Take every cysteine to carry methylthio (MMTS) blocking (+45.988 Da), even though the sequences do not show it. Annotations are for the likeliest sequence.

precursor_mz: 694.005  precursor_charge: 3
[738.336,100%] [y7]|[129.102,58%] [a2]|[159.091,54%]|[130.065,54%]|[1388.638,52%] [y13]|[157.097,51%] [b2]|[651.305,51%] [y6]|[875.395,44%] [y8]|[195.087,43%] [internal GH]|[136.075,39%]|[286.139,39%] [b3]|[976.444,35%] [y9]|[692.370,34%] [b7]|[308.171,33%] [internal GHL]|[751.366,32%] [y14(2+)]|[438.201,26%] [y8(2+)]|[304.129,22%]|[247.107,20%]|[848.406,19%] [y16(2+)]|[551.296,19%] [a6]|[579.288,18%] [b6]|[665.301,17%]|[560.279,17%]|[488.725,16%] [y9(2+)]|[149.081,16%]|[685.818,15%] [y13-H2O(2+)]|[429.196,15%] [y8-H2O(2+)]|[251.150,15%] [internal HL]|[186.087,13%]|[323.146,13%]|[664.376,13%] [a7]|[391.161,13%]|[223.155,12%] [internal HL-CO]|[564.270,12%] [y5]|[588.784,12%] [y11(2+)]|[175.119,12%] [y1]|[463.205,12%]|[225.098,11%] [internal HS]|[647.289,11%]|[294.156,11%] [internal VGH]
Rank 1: GVEVGHLPDSITHSSSSQSR [99%]
Chemical formula: C85H138N28O33
Explained intensity: 73%
Protein match: LysM domain-containing protein (AXG93_4448s1050, A0A176VD03)
Position in protein: 759-778
Species: Marchantia polymorpha
Neutral mass: 2078.993 Da
Peptide ends: one end was not made by the enzyme

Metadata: The sample was taken from Marchantia polymorpha. The enzyme used for digestion was trypsin. Fragmentation was carried out by HCD, with Orbitrap Exploris 480 as the instrument.